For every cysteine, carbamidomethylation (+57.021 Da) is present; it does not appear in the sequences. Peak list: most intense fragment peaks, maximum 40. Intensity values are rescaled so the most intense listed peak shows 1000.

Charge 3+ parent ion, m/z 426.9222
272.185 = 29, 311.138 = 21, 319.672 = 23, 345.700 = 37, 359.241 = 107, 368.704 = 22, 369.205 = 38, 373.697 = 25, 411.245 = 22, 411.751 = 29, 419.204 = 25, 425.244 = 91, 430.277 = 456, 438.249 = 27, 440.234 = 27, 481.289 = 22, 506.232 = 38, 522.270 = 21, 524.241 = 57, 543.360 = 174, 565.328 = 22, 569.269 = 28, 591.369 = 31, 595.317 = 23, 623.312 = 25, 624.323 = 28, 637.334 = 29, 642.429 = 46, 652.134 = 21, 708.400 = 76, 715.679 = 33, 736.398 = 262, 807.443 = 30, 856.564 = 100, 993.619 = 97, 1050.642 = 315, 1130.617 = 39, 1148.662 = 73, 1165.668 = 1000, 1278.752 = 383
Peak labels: 359.241: y3, 430.277: y4, 543.360: y5, 272.185: y5^2+, 642.429: y6, 856.564: y7, 993.619: y8, 1050.642: y9, 1165.668: y10, 637.334: b5, 736.398: b6, 368.704: b6^2+, 425.244: b7^2+, 708.400: a6, 1278.752: precursor
Leading candidate: LDGHK(+86.04)VLAALR [90%]
Modifications: hydroxyisobutyrylation on K5 | Error: -0.6 ppm | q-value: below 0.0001 | Protein: Angiotensinogen (Agt, P11859) | Precursor neutral mass: 1277.745 Da

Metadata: Sample species: Mus musculus. The enzyme used for digestion was trypsin. Instrument of acquisition: timsTOF Pro. Peaks come from MaxQuant's processed lists, in which most multiply charged fragments are given as 1+.